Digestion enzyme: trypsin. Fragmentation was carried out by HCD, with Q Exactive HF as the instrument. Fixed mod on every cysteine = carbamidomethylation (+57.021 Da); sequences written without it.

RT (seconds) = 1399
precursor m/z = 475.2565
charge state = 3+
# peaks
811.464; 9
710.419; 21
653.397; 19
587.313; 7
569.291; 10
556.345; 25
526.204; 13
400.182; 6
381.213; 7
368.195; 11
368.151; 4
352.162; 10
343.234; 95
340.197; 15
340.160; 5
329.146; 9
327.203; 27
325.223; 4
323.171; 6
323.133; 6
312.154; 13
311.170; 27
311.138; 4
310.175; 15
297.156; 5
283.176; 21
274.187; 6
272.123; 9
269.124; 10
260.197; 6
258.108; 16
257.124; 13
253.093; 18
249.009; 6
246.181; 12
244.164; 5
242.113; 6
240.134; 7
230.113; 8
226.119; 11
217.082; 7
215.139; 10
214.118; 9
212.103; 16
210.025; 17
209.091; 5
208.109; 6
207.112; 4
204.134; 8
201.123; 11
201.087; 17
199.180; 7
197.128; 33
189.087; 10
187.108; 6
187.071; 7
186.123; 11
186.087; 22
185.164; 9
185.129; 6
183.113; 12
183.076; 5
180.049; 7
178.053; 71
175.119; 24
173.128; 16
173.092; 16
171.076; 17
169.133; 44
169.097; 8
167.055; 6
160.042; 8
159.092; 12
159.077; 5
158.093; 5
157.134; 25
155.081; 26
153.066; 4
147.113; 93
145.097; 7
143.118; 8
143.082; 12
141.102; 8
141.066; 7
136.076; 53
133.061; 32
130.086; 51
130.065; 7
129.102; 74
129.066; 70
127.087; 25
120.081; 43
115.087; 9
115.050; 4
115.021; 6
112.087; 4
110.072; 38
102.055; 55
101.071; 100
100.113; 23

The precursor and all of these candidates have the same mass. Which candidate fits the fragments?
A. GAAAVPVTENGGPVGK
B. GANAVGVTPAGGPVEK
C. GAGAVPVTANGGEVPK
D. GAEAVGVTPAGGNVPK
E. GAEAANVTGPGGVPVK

Best fit: E
In terms of matched b and y ions, the counts are 3 for A, 2 for B, 6 for C, 6 for D and 12 for E.

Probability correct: 99%
Ions assigned:
- y1, 147.11
- y2, 246.18
- y3, 343.23
- y6, 556.35
- y7, 653.40
- y7^2+, 327.20
- y8, 710.42
- y9, 811.46
- b2, 129.07
- b3, 258.11
- b4, 329.15
- b5, 400.18
- y1-H2O, 129.10
- y1-NH3, 130.09
- y3-H2O, 325.22
- b4-H2O, 311.14
- a2, 101.07
- a3, 230.11
- GPG internal, 212.10
- GGV internal, 214.12
- AAN internal, 257.12
- GPGG internal, 269.12
- AEA internal, 272.12
- PGGV internal, 311.17
- imm(E), 102.06